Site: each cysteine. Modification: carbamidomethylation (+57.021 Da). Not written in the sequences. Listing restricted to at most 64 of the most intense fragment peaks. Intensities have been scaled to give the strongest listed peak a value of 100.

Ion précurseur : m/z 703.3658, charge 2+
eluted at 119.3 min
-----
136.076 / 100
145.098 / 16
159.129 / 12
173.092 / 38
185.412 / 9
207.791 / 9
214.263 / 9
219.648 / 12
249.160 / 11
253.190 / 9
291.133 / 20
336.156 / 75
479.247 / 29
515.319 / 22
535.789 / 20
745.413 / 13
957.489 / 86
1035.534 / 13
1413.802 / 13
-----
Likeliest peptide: TAYLPDETPASLK (90%)
Modifications: none | Theoretical neutral mass: 1404.7137 Da | Precursor mass error: +2.4 ppm | Bonds covered: 5 of 12 | Specificity: one end was not made by the enzyme | Order not shown by the fragments: T1-A2, P5-D6, E7-T8, P9-K13
Peaks accounted for: immonium Y = 136.08, a2 = 145.10, b2 = 173.09, b3 = 336.16, y9^2 = 479.25, y5 = 515.32, y10^2 = 535.79, y7 = 745.41, y9 = 957.49

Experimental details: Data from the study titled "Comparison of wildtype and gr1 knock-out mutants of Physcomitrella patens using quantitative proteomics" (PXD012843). Taxon: Physcomitrium patens. The proteins were cleaved with trypsin. MS instrument: Q Exactive | fragmentation: HCD.